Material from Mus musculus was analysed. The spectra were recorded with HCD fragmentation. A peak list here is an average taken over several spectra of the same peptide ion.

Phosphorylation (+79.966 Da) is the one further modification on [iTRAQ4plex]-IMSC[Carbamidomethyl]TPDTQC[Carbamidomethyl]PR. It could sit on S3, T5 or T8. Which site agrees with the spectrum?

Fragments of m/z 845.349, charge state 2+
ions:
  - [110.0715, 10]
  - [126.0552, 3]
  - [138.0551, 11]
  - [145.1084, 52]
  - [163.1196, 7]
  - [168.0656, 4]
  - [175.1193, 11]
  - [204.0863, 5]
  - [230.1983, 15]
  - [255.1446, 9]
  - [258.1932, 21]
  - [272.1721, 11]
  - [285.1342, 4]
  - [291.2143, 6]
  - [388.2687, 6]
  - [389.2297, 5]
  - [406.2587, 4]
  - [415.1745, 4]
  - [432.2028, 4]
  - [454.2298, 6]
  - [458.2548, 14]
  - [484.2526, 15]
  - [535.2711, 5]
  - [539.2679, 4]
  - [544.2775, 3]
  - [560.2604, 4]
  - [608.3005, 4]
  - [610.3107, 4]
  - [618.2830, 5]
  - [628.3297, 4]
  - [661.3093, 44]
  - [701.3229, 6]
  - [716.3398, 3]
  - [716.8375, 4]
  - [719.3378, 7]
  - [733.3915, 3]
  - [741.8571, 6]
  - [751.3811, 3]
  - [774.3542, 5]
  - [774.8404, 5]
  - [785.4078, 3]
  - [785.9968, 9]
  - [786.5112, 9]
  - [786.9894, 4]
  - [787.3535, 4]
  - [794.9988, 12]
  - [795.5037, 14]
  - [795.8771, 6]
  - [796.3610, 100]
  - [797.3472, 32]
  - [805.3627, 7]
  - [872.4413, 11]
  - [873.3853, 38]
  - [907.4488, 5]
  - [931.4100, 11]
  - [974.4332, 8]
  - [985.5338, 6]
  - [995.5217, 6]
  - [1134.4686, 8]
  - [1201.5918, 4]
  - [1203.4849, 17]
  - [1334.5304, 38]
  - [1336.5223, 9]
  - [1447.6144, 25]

S3 is the modified position, so the peptide reads [iTRAQ4plex]-IMS[Phospho]C[Carbamidomethyl]TPDTQC[Carbamidomethyl]PR. y8 at 974.4332 and y9 at 1134.4686 will fit S3 but will not fit T5. A fit to y5 at 661.3093, y7 at 873.3853 and y9 at 1134.4686 is obtained with S3 and not with T8.

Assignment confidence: 99%
Ion assignments: tag ion 145.1084 | y1 175.1193 | a1 230.1983 | y2-NH3 255.1446 | b1 258.1932 | y2 272.1721 | b2 389.2297 | y3-NH3 415.1745 | y3 432.2028 | b3-H3PO4 458.2548 | y4 560.2604 | b4-H3PO4 618.2830 | y5 661.3093 | b5-H3PO4 719.3378 | parent-H3PO4++ 796.3610 | y7 873.3853 | b7-H3PO4 931.4100 | y8 974.4332 | y9 1134.4686 | y10-H3PO4 1203.4849 | y11-H3PO4 1334.5304